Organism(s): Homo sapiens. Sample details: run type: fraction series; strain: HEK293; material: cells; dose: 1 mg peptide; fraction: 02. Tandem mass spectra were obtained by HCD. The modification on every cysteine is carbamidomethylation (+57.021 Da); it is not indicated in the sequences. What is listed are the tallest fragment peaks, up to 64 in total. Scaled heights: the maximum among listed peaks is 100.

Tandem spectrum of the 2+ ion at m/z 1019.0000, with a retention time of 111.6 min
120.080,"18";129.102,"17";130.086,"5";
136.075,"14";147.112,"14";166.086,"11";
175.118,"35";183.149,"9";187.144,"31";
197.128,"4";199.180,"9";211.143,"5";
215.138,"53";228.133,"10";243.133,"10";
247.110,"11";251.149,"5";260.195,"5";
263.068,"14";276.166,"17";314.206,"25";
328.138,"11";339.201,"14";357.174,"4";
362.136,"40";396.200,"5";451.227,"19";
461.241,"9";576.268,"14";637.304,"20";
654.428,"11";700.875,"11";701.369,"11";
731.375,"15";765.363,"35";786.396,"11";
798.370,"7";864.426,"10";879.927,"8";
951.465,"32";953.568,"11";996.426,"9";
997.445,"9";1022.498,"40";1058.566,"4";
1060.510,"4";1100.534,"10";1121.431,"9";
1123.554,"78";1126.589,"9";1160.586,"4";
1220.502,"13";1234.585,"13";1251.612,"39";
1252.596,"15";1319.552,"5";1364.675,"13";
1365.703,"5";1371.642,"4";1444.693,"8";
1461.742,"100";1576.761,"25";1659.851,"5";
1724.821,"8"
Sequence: TLVM[Oxidation]DPLQTASVQWFER
ID confidence: 0.99
Modifications: oxidation on M4; Elemental formula: C91H141N23O28S; Mass error: -9.0 ppm; Bond coverage: 13 of 16; Protein match: Adenylosuccinate lyase (ADSL, P30566); Location: 313-329; Organism: Homo sapiens; Observed mass: 2035.985 Da
Peak annotations: 1461.742 = y12; 1123.554 = y9; 215.138 = b2; 1022.498 = y8; 362.136 = internal-VM[Oxidation]D; 1251.612 = y10; 175.118 = y1; 765.363 = y5; 951.465 = y7; 187.144 = a2; 1576.761 = y13; 314.206 = b3; 637.304 = y4; 451.227 = y3; 120.080 = Imm-F; 731.375 = y12(2+); 339.201 = internal-PLQ; 576.268 = b5; 263.068 = internal-M[Oxidation]D; 1234.585 = y10-17; 786.396 = b7; 247.110 = internal-VM[Oxidation]; 864.426 = y6; 228.133 = internal-VQ; 461.241 = b4; 183.149 = internal-PL-28; 211.143 = internal-PL; 197.128 = b2-18